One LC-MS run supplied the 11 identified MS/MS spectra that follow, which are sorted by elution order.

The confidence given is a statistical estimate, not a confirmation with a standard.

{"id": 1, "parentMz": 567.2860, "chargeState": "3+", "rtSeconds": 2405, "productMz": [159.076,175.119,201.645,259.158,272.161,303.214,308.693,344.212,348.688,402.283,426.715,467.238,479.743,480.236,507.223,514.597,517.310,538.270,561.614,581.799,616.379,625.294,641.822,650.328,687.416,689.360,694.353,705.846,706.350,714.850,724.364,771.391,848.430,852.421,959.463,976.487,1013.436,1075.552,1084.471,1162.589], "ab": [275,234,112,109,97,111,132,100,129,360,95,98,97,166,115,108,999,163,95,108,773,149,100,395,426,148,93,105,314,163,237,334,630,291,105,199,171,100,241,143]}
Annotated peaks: 159.08 [b2], 175.12 [y1], 201.65 [y3^2], 259.16 [y4^2], 272.16 [b3], 303.21 [y2], 308.69 [y5^2], 344.21 [y6^2], 402.28 [y3], 426.72 [b8^2], 479.74 [y8-18^2], 480.24 [y8-17^2], 507.22 [b9^2], 514.60 [y13^3], 517.31 [y4], 538.27 [y14^3], 561.61 [precursor-17^3], 581.80 [y10^2], 616.38 [y5], 625.29 [b6], 650.33 [y11^2], 687.42 [y6], 705.85 [y12-18^2], 706.35 [b7-18], 714.85 [y12^2], 724.36 [b7], 771.39 [y13^2], 848.43 [y7], 852.42 [b8], 959.46 [y8-17], 976.49 [y8], 1013.44 [b9], 1075.55 [y9], 1084.47 [b10], 1162.59 [y10]
Assignment: SALEHSVQC[+58.0055]AVDVKR
Estimated confidence: 90%
Precursor neutral mass: 1698.836 Da

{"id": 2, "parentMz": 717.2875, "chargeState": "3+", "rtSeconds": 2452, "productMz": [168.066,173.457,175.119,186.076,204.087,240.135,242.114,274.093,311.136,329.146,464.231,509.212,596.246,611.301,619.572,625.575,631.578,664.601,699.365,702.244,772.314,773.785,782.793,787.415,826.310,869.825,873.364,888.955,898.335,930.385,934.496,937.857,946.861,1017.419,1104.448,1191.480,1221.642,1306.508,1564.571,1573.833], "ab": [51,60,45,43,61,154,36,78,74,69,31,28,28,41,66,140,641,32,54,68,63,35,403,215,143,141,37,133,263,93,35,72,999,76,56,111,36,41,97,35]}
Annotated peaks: 175.12 [y1], 240.14 [b3-18], 242.11 [int PGS], 329.15 [int PGSS], 464.23 [y3], 509.21 [y8^2], 596.25 [y10^2], 611.30 [y4], 631.58 [y17^3], 664.60 [y18^3], 772.31 [y5], 773.79 [y13-18^2], 782.79 [y13^2], 826.31 [y14^2], 869.83 [y15^2], 873.36 [y6], 898.34 [y16^2], 930.39 [y7], 937.86 [y17-18^2], 946.86 [y17^2], 1017.42 [y8], 1104.45 [y9], 1191.48 [y10], 1306.51 [y11], 1564.57 [y13]
Assignment: GTVPGSSPC[+58.0055]DSSSGTC[+58.0055]FC[+58.0055]KR
Estimated confidence: 90%
Precursor neutral mass: 2148.841 Da

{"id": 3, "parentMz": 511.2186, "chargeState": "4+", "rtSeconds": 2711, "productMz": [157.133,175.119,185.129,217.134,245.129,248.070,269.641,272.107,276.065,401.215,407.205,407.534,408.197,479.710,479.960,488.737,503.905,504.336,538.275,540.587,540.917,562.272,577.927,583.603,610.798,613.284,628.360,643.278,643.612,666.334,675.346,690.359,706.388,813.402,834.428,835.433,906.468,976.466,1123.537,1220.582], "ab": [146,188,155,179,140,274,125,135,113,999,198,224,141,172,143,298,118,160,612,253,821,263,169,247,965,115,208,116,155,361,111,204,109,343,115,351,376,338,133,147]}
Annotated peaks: 175.12 [y1], 217.13 [int PF-28], 245.13 [int PF], 248.07 [a2], 269.64 [y4^2], 276.07 [b2], 401.22 [y3], 407.21 [y6^2], 407.53 [y9^3], 408.20 [int PFY], 488.74 [y7^2], 503.91 [y11^3], 538.28 [y4], 562.27 [y8^2], 610.80 [y9^2], 643.28 [y14^3], 643.61 [y14^3+i], 666.33 [y5], 813.40 [y6], 976.47 [y7], 1123.54 [y8], 1220.58 [y9]
Assignment: NC[+58.0055]EQC[+58.0055]KPFYFQHPER
Estimated confidence: 90%
Precursor neutral mass: 2040.845 Da

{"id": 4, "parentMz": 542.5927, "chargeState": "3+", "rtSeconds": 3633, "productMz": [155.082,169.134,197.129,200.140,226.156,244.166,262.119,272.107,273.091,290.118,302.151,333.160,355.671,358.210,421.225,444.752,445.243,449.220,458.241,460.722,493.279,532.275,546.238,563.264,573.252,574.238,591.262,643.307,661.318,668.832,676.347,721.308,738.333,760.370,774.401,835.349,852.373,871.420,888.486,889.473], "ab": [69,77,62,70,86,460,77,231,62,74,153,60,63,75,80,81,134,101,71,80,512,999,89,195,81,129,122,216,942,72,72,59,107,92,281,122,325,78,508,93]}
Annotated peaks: 155.08 [int PG], 226.16 [y2-18], 244.17 [y2], 262.12 [int FN], 272.11 [b2-18], 273.09 [b2-17], 290.12 [b2], 302.15 [int PGF], 358.21 [y3], 445.24 [y4], 449.22 [int PGFF], 532.28 [y5], 563.26 [a5], 573.25 [b5-18], 574.24 [b5-17], 591.26 [b5], 643.31 [y6-18], 661.32 [y6], 668.83 [y12^2], 676.35 [int PGFFNL], 721.31 [b6-17], 738.33 [b6], 774.40 [y7], 835.35 [b7-17], 852.37 [b7], 871.42 [y8-17]
Assignment: C[+58.0055]KPGFFNLESSNPK
Estimated confidence: 90%
Precursor neutral mass: 1624.756 Da

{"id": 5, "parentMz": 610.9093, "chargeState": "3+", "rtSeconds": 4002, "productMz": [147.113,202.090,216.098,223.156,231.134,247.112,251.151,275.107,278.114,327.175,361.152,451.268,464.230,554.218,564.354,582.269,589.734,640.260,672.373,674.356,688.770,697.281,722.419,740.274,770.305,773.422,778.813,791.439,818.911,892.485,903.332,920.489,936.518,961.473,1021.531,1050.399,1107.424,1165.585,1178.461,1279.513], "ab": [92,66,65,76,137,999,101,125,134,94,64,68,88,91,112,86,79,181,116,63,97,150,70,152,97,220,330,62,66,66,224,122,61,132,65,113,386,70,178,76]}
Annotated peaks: 147.11 [y1], 216.10 [int NT], 247.11 [a2], 275.11 [b2], 278.11 [int YN], 464.23 [y3], 554.22 [y8^2], 589.73 [y9^2], 640.26 [y10^2], 688.77 [y11-17^2], 697.28 [y11^2], 740.27 [y5], 770.31 [y12-17^2], 778.81 [y12^2], 903.33 [y6], 1050.40 [y7], 1107.42 [y8], 1178.46 [y9], 1279.51 [y10]
Assignment: C[+58.0055]IYNTAGFYC[+58.0055]DRC[+58.0055]K
Estimated confidence: 90%
Precursor neutral mass: 1829.706 Da
Likely co-fragmented peptide: HLVTLTGSTFTFSYKK, 3+, precursor 610.66. Ions: 251.15 [b2], 451.27 [b4], 564.35 [b5], 672.37 [y5], 722.42 [b7], 773.42 [y6], 920.49 [y7], 1021.53 [y8], 1165.59 [y10]

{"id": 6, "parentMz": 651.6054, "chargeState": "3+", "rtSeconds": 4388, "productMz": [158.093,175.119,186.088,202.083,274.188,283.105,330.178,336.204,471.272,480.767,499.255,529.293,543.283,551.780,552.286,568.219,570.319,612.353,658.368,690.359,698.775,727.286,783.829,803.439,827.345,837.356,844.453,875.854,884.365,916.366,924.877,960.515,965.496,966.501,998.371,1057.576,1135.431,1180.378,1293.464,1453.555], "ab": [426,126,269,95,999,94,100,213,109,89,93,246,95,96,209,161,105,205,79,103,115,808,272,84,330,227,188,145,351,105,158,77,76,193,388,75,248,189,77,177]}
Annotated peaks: 158.09 [a2], 175.12 [y1], 186.09 [b2], 202.08 [int NS], 274.19 [y2], 283.11 [b3-17], 568.22 [y8^2], 698.78 [y11^2], 727.29 [y12^2], 783.83 [y13^2], 827.35 [y14^2], 837.36 [y6], 875.85 [y15-17^2], 884.37 [y15^2], 998.37 [y7], 1135.43 [y8], 1453.56 [y12]
Assignment: NANSLGGGFHC[+58.0055]WTC[+58.0055]DVR
Estimated confidence: 90%
Precursor neutral mass: 1951.794 Da

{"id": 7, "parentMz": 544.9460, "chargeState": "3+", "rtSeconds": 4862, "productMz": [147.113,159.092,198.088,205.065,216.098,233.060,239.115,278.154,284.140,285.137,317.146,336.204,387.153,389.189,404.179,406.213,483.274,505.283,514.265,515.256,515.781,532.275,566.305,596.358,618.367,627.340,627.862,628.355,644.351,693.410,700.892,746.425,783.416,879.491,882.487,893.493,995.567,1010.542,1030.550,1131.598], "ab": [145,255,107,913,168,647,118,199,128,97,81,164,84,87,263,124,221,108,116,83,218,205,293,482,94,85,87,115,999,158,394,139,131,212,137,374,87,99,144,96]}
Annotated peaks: 147.11 [y1], 205.07 [a2], 233.06 [b2], 239.12 [int TH], 278.15 [y2], 285.14 [int HF], 389.19 [y3-17], 406.21 [y3], 505.28 [y4], 515.78 [y8^2], 566.31 [y9^2], 618.37 [y5], 644.35 [y11^2], 700.89 [y12^2], 746.43 [y6], 893.49 [y7], 1030.55 [y8], 1131.60 [y9]
Assignment: C[+58.0055]AIGVTHFQLVQMK
Estimated confidence: 90%
Precursor neutral mass: 1631.816 Da

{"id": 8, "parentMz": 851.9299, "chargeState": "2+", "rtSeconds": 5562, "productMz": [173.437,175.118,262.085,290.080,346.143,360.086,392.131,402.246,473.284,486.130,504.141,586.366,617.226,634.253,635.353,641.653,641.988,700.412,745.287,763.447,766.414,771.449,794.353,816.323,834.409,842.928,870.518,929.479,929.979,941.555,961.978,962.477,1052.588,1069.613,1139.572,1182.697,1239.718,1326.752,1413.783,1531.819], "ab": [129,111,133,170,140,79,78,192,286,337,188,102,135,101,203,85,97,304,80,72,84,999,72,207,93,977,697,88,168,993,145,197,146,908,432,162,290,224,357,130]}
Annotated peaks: 175.12 [y1], 262.09 [a2], 290.08 [b2], 360.09 [b3-17], 402.25 [y4], 473.28 [y5], 504.14 [b5-17], 586.37 [y6], 617.23 [b6-17], 634.25 [b6], 700.41 [y7], 745.29 [b7-17], 771.45 [y8], 816.32 [b8-17], 842.93 [precursor-18^2], 870.52 [y9], 941.56 [y10], 1052.59 [y11-17], 1069.61 [y11], 1182.70 [y12], 1239.72 [y13], 1326.75 [y14], 1413.78 [y15]
Assignment: QC[+58.0055]SSGLQAVANIAGGIR
Estimated confidence: 90%
Precursor neutral mass: 1701.845 Da

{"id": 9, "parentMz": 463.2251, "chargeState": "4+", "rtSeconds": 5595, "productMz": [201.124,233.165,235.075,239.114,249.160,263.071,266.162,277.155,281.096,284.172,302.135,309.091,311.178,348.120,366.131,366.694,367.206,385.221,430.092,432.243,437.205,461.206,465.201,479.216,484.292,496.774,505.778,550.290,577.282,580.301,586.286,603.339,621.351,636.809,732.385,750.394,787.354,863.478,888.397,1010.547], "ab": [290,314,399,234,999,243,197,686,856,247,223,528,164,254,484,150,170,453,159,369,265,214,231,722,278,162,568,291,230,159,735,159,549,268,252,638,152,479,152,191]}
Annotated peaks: 201.12 [int VT], 235.08 [int TC[+58.0055]-28], 239.11 [int TH], 249.16 [a2], 263.07 [int TC[+58.0055]], 266.16 [y2-18], 277.16 [b2], 281.10 [int C[+58.0055]F-28], 284.17 [y2], 302.14 [int SDV], 309.09 [int C[+58.0055]F], 311.18 [y5^2], 348.12 [int YSD-18], 366.13 [int YSD], 366.69 [y6-18^2], 367.21 [y3-18], 385.22 [y3], 432.24 [y7^2], 461.21 [b4-18], 465.20 [int YSDV], 479.22 [b4], 484.29 [y4], 496.77 [y8-18^2], 505.78 [y8^2], 577.28 [y9-18^2], 586.29 [y9^2], 603.34 [y5-18], 621.35 [y5], 636.81 [y10^2], 732.39 [y6-18], 750.39 [y6], 863.48 [y7], 1010.55 [y8]
Assignment: IYSDVTC[+58.0055]FLEHVTHK
Estimated confidence: 90%
Precursor neutral mass: 1848.871 Da

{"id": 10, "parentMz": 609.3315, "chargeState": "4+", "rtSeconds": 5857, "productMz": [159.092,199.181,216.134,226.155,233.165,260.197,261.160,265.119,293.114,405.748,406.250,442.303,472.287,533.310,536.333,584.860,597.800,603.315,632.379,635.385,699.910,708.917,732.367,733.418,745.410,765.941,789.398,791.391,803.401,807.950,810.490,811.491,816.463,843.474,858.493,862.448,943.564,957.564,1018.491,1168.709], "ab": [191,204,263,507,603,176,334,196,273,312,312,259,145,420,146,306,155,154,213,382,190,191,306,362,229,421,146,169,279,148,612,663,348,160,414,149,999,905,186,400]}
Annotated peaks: 159.09 [W immonium], 216.13 [b2], 226.16 [int PK], 260.20 [y2], 442.30 [b4], 472.29 [y8^2], 533.31 [y4], 536.33 [y9^2], 584.86 [y10^2], 603.32 [b5], 632.38 [y5], 635.39 [y11^2], 699.91 [y12-18^2], 708.92 [y12^2], 732.37 [b6], 733.42 [y6], 765.94 [y13^2], 803.40 [b7], 807.95 [y14-17^2], 816.46 [y14^2], 843.47 [y15-17^2], 943.56 [y8], 1018.49 [b9], 1168.71 [y10]
Assignment: SKLIC[+58.0055]EATNFTPKPITVSWLK
Estimated confidence: 90%
Precursor neutral mass: 2433.297 Da

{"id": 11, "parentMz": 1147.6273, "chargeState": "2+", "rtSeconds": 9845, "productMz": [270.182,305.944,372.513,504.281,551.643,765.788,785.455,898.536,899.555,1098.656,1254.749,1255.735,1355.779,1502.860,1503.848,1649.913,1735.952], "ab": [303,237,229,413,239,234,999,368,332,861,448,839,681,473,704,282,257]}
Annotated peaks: 270.18 [b3], 504.28 [y4], 785.46 [y7], 898.54 [y8], 899.56 [y8+i], 1098.66 [y10], 1254.75 [y12], 1355.78 [y13], 1502.86 [y14], 1503.85 [y14+i], 1649.91 [y15]
Assignment: IVGLC[+58.0055]TFFTGVSLLPAISIER
Estimated confidence: 90%
Precursor neutral mass: 2293.240 Da

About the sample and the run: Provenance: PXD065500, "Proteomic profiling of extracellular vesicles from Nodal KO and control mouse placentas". The sample was taken from Mus musculus. Extracellular vesicles were isolated from embryonic day 10.5 placentas of control mice and mice with a uterine-specific Nodal knockout. Proteomes of the vesicles were compared to see whether they reflect impaired placentation and midgestational pregnancy complications. Conditions of this sample: material: placental extracellular vesicles; time: embryonic day 10.5; extract: size exclusion chromatography EVs, gel band. Enzyme used for proteolysis: trypsin. Spectra from Orbitrap Fusion.